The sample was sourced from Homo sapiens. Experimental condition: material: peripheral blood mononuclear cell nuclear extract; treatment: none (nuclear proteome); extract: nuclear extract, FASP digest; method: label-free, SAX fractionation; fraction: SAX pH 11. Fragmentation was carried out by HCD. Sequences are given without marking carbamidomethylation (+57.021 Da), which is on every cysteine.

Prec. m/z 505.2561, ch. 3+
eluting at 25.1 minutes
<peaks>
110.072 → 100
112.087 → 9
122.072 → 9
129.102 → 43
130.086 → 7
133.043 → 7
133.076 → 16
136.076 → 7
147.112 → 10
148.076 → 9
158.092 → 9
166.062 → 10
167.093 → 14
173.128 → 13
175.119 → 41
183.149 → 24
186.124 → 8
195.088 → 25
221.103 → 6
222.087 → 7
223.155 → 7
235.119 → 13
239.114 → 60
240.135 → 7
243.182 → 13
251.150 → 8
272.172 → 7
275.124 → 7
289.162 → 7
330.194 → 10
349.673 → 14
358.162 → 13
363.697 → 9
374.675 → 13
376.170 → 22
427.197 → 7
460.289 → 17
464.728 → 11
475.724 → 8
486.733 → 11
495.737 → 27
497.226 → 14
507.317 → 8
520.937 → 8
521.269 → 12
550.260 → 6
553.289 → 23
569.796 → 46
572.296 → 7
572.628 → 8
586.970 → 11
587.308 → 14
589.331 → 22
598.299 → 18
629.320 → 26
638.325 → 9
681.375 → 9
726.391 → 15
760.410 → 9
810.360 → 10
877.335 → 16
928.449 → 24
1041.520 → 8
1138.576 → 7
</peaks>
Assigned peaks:
- y1 +R, 175.119
- y4 +ATL, 460.289
- y5 +E, 589.331
- y6 +H, 726.391
- y6 2+, 363.697
- y8 +SD, 928.449
- y8 2+, 464.728
- y9 +L, 1041.520
- y9 2+, 521.269
- y10 +P, 1138.576
- y10 2+, 569.796
- y11 2+ +H, 638.325
- b2 +TH, 239.114
- b3 +H, 376.170
- y1-NH3, 158.092
- y3-H2O 2+, 186.124
- y5-NH3, 572.296
- y11-H2O 2+, 629.320
- b2-H2O, 221.103
- b3-H2O, 358.162
- internal-HP, 235.119
- internal-HH, 275.124
- internal-PLSDH, 550.260
- imm(H), 110.072
- imm(R-NH3), 112.087
Ranked matches: {"THHPLSDHEATLR": "50%", "THHPISDHEATLR": "50%"}
These differ only by I and L, which have the same mass.
Observed mass: 1512.746 Da